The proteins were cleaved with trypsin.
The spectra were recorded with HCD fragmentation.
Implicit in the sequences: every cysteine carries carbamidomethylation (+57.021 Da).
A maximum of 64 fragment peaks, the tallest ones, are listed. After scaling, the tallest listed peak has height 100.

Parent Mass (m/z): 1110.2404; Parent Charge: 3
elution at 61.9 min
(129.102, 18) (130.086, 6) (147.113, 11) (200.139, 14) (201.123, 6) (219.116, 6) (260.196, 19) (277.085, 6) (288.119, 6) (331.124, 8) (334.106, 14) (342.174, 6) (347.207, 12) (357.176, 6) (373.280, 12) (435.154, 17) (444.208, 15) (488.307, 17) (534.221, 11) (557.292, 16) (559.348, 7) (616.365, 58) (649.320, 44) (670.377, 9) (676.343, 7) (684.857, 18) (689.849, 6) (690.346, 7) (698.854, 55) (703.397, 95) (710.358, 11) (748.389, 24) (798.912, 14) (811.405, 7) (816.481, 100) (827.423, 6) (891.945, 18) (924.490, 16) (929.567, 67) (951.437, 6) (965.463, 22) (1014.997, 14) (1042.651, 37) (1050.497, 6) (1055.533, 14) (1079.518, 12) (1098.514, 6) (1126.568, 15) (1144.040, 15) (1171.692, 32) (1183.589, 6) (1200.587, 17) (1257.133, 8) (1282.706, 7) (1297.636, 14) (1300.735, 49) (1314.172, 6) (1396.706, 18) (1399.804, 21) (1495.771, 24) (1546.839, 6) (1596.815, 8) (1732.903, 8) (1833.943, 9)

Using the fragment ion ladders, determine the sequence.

The precursor appears at m/z 1110.2404 with charge 3+; its neutral mass is 3327.699 Da.

y fragments, read from the C-terminus, starting with one water and one proton (19.018):
y1 147.113: +128.095 = K
y2 260.196: +113.083 = L/I
y3 373.280: +113.084 = L/I
y4 488.307: +115.027 = D
y5 559.348: +71.041 = A
y6 616.365: +57.017 = G
y7 703.397: +87.032 = S
y8 816.481: +113.084 = L/I
y9 929.567: +113.086 = L/I
y10 1042.651: +113.084 = L/I
y11 1171.692: +129.041 = E
y12 1300.735: +129.043 = E
y13 1399.804: +99.069 = V
y14 1546.839: +147.035 = M(+15.99)
y? 1732.903: +186.064 = a gap that may be W, or A + D, or E + G (this step gives no order)
y? 1833.943: +101.040 = T
Interval from the last y ion to the full peptide (MH+): 1494.76 = a gap of unknown composition

b series from the N-terminal end, starting value H+ (1.007):
b2 200.139: +199.132 = a gap that may be A + K (this step gives no order)
b3 347.207: +147.068 = F
b? 710.358: +363.151 = a gap of unknown composition
b? 811.405: +101.047 = T
b? 924.490: +113.085 = L/I
b? 1055.533: +131.043 = M
b? 1126.568: +71.035 = A
b? 1183.589: +57.021 = G
b? 1297.636: +114.047 = N
b? 1396.706: +99.070 = V
b? 1495.771: +99.065 = V
b? 1596.815: +101.044 = T

Partial sequence: <gap 199.132>F<gap 363.151>TLMAGNVVT<gap 186.064>M[+15.9949]VEELLLSGADLLK. L stands for leucine or isoleucine, which have the same mass.

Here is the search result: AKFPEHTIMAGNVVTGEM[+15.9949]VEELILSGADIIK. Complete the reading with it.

The gap of 199.132 is AK, calculated 199.132.
The gap of 363.151 is PEH, calculated 363.154.
The gap of 186.064 is GE, calculated 186.064.
The whole peptide comes to 3327.709 Da, against 3327.699 measured.

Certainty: very strong, 99%
Fragment matches: 816.481 is y8, 703.397 is y7, 929.567 is y9, 616.365 is y6, 698.854 is b13^2, 1300.735 is y12, 649.320 is b12^2, 1042.651 is y10, 1171.692 is y11, 1495.771 is b14, 748.389 is b14^2, 965.463 is b18^2, 1399.804 is y13, 260.196 is y2, 129.102 is y1-H2O, 1396.706 is b13, 891.945 is b17^2, 1200.587 is b22^2, 488.307 is y4, 435.154 is int(TGEM[+15.9949]), 924.490 is b8, 1126.568 is b10, 1144.040 is b21^2, 1014.997 is b19^2, 798.912 is b15^2, 1055.533 is b9, 200.139 is b2, 1297.636 is b12, 334.106 is int(GEM[+15.9949]), 373.280 is y3, 347.207 is b3, 1079.518 is b20^2, 147.113 is y1, 710.358 is b6, 1833.943 is y17, 331.124 is int(SGAD), 1257.133 is b23^2, 1596.815 is b15, 1732.903 is y16, 811.405 is b7, 690.346 is b13-NH3^2, 559.348 is y5, 1183.589 is b11, 1546.839 is y14, 277.085 is int(EM[+15.9949]), 288.119 is int(TGE), 689.849 is b13-H2O^2, 201.123 is int(VT), 357.176 is int(GADI), 130.086 is y1-NH3, 827.423 is b16^2